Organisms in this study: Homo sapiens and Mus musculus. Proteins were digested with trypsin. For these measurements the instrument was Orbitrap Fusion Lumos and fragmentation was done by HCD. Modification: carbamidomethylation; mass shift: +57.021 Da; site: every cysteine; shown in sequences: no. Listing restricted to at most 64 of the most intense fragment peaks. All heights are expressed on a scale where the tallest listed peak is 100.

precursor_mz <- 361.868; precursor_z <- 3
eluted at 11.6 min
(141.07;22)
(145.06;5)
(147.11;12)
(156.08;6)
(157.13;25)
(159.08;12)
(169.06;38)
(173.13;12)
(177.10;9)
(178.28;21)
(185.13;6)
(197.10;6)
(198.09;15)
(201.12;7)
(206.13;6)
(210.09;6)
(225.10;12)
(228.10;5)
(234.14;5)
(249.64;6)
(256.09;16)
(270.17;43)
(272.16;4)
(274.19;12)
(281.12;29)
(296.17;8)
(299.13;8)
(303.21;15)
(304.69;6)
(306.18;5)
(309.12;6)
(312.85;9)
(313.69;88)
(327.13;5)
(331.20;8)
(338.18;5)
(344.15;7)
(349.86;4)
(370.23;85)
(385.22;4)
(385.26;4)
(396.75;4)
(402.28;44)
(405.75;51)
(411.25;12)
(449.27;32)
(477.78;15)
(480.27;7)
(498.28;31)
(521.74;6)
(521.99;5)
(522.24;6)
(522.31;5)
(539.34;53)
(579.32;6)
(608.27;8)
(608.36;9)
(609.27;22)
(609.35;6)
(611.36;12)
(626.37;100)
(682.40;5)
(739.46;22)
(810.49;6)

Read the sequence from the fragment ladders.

Precursor at m/z 361.868 and 3+, hence neutral mass 1082.582 Da.

The y series is read from the C-terminus and starts from water plus a proton (19.018):
y1 147.11: +128.09 = K
y2 303.21: +156.10 = R
y3 402.28: +99.07 = V
y4 539.34: +137.06 = H
y5 626.37: +87.03 = S
y6 739.46: +113.09 = L/I
y7 810.49: +71.03 = A
From the final y ion to the whole peptide (MH+): 273.10 = possibly C(+57.02) + L/I, or S + W (order not shown)

Reading, N- to C-terminus: <273.10>ALSHVRK (unresolved stretches are given as masses). Each L may be isoleucine.

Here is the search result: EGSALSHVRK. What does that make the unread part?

EGS weighs 273.096, for the gap of 273.10.
The whole peptide comes to 1082.583 Da, against 1082.582 measured.

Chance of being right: 99%
Ion assignments:
- y5, 626.37
- y5²⁺, 313.69
- y6²⁺, 370.23
- y4, 539.34
- y7²⁺, 405.75
- y3, 402.28
- y4²⁺, 270.17
- b2-H2O, 169.06
- y8²⁺, 449.27
- int. AL-CO, 157.13
- y6, 739.46
- b3-H2O, 256.09
- y2, 303.21
- y9²⁺, 477.78
- y1, 147.11
- int. LS-CO, 173.13
- int. SH, 225.10
- a2, 159.08
- y5-H2O, 608.36
- int. LS, 201.12
- int. SHVR, 480.27
- y7, 810.49
- int. AL, 185.13
- y5-NH3, 609.35
- y5-H2O²⁺, 304.69
- int. SH-CO, 197.10
- b4-H2O, 327.13
- int. GS, 145.06
- int. LSH, 338.18
- y4-NH3, 522.31
- int. SAL, 272.16
- y7-H2O²⁺, 396.75
- y3-NH3, 385.26